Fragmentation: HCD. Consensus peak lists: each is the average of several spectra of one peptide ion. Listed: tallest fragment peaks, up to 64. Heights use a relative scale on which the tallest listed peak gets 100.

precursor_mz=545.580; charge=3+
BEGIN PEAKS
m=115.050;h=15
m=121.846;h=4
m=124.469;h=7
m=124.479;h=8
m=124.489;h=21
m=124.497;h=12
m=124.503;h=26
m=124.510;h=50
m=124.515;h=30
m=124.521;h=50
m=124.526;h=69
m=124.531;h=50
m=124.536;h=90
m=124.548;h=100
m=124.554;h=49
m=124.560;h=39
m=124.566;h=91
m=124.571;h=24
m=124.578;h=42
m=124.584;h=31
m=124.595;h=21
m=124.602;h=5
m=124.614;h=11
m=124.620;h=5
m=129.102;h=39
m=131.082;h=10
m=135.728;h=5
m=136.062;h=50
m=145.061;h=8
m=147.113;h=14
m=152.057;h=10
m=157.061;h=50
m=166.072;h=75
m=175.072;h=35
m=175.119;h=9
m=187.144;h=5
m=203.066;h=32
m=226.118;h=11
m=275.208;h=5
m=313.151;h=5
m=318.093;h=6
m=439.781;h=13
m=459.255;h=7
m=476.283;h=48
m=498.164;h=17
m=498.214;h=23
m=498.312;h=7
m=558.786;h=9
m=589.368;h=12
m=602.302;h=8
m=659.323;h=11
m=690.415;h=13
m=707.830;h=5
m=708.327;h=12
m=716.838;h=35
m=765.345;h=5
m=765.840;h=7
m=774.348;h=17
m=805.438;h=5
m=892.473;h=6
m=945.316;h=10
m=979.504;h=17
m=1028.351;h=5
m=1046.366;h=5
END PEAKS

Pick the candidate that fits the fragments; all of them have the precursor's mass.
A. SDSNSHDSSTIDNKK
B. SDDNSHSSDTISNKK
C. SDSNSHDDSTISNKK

B, which is SDDNSHSSDTISNKK. A count of matched b and y ions gives 7 for A, 17 for B and 11 for C.

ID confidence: 99%
Assignments: 147.113 is y1, 275.208 is y2, 476.283 is y4, 589.368 is y5, 690.415 is y6, 805.438 is y7, 892.473 is y8, 979.504 is y9, 558.786 is y10++, 602.302 is y11++, 659.323 is y12++, 716.838 is y13++, 774.348 is y14++, 203.066 is b2, 318.093 is b3, 945.316 is b9, 1046.366 is b10, 129.102 is y1-H2O, 459.255 is y4-NH3, 707.830 is y13-H2O++, 708.327 is y13-NH3++, 765.345 is y14-H2O++, 765.840 is y14-NH3++, 1028.351 is b10-H2O, 175.072 is a2